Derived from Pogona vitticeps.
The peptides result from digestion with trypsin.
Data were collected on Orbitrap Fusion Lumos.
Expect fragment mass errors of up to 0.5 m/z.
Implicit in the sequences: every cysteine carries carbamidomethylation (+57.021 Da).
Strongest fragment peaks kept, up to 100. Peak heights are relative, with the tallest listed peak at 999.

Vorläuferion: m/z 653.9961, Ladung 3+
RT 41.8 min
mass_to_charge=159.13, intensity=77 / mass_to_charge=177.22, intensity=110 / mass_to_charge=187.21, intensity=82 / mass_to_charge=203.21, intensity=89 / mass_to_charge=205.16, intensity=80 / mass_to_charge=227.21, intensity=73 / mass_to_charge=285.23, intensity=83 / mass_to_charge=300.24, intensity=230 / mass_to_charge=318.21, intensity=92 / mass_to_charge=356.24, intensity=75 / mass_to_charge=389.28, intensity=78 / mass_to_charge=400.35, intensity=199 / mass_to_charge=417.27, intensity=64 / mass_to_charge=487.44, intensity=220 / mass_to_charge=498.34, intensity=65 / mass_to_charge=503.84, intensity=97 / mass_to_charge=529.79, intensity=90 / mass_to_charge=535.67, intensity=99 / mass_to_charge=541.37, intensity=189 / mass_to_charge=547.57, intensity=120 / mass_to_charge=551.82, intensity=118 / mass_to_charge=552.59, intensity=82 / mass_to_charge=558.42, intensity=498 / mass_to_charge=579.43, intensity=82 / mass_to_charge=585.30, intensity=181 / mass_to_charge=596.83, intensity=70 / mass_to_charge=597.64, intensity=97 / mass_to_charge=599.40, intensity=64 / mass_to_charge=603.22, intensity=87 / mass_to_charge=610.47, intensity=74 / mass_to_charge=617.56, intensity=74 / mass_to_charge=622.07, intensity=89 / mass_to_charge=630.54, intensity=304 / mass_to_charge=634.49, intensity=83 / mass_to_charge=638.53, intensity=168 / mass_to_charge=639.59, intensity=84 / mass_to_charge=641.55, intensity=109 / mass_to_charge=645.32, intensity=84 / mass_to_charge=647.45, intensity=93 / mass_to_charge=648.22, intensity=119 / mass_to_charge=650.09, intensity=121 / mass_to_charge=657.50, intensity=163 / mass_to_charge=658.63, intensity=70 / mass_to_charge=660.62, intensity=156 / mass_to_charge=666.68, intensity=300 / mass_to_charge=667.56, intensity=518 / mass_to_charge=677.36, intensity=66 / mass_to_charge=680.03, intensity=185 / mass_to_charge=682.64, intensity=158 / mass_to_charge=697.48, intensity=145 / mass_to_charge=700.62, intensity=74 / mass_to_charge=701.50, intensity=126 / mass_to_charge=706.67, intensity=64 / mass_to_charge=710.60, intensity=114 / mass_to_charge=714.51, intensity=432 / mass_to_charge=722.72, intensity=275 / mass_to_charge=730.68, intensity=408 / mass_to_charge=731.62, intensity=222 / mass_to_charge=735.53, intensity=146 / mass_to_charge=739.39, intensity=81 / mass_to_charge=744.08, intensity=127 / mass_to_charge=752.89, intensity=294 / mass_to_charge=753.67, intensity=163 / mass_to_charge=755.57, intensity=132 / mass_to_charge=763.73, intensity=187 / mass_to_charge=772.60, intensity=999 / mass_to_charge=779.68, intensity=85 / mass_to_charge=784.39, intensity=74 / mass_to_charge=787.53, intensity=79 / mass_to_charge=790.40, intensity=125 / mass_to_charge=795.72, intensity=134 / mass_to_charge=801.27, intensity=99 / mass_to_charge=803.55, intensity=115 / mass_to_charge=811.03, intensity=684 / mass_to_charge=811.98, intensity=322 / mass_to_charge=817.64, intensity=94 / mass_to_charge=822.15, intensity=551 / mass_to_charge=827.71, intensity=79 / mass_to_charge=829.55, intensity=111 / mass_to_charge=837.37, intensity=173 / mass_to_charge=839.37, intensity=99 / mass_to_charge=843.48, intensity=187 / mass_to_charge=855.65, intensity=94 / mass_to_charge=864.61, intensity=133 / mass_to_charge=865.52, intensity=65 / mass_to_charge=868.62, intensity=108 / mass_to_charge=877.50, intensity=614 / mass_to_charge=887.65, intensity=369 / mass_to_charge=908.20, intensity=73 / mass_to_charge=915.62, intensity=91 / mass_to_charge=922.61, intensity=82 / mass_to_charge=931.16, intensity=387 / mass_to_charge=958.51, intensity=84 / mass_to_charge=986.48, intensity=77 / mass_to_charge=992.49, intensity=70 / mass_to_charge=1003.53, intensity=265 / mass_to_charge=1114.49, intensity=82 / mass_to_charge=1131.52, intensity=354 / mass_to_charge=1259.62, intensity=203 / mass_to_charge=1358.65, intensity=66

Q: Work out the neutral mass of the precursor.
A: (m/z − 1.00728) × 3 = 1958.966 Da.

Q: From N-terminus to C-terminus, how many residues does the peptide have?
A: Residues: 19.

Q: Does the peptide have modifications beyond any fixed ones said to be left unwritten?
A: The answer is no.

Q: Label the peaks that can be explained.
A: 159.13 a2, 187.21 b2, 285.23 y3-H2O, 300.24 b3-H2O, 318.21 b3, 389.28 a4, 400.35 y4, 417.27 b4, 487.44 y5, 541.37 y6-NH3, 558.42 y6, 585.30 b6-NH3, 630.54 y12^2, 648.22 prec-H2O^3, 657.50 y7, 658.63 y7 13C, 680.03 y13^2, 697.48 y8-NH3, 701.50 b7, 714.51 y8, 744.08 y14^2, 772.60 y15^2, 822.15 y16^2, 829.55 b8, 843.48 y9, 887.65 y17^2, 931.16 y18^2, 986.48 y10-NH3, 1003.53 y10, 1131.52 y11, 1259.62 y12, 1358.65 y13

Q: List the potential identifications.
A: VSMVGQVKQCEGVASPGAR (near certain)

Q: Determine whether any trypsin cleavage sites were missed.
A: The enzyme failed to cut after K8, giving a count of 1.

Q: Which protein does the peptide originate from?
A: Protein phosphatase methylesterase 1 (PPME1, A0ABM5FVW3), residues 229 to 247.

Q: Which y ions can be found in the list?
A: y4, y5, y6, y7, y8, y9, y10, y11, y12, y13, y14, y15, y16, y17 and y18.